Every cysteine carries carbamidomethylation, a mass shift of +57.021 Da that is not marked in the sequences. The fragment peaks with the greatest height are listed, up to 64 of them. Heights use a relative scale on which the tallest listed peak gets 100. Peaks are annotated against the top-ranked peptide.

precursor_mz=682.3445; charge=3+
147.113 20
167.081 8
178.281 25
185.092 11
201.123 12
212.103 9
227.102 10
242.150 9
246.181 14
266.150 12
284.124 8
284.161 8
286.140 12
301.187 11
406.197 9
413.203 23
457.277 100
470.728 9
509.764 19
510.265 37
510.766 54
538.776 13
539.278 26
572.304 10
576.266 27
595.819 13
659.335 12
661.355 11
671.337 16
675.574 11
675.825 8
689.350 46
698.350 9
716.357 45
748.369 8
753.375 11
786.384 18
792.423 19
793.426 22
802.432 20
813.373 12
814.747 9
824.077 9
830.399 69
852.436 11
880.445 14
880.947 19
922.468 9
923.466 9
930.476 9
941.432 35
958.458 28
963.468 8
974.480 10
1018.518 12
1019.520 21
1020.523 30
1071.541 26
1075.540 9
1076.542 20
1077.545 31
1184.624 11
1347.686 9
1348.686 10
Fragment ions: 147.113 (y1 +K), 246.181 (y2 +V), 457.277 (y4 +PN), 572.304 (y5 +D), 659.335 (y6 +S), 716.357 (y7 +G), 830.399 (y8 +N), 958.458 (y9 +Q), 1071.541 (y10 +L), 1184.624 (y11 +L), 1347.686 (y12 +Y), 880.445 (y16²⁺), 286.140 (b3 +GDI), 974.480 (b9), 698.350 (y7-H2O), 813.373 (y8-NH3), 941.432 (y9-NH3), 470.728 (y9-H2O²⁺), 266.150 (internal PSV-H2O), 284.161 (internal PSV), 406.197 (internal EYL), 413.203 (internal DIPS), 576.266 (internal PSVEY), 689.350 (internal PSVEYL), 880.947 (y16²⁺ isotope), 1348.686 (y12 isotope)
Rank 1: GDIPSVEYLLQNGSDPNVK
Estimated confidence: firm
Modifications: none | Monoisotopic mass: 2044.0113 Da | Error: +0.2 ppm | Bonds covered: 12 of 18 | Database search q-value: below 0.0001 | Protein match: BRCA1-associated RING domain protein 1 (BARD1, Q99728) | Position in protein: 439-457 | Species: Homo sapiens | Measured neutral mass: 2044.012 Da | Stretches of unproven order: G1-I3, P4-E7, P16-N17

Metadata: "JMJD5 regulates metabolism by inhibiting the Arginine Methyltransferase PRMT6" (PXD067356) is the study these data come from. The study's record names Homo sapiens and Mus musculus. The sample: genotype: JMJD5 catalytically dead mutant. The enzyme used for digestion was trypsin. Fragment spectra were generated by HCD and measured on Orbitrap Fusion Lumos.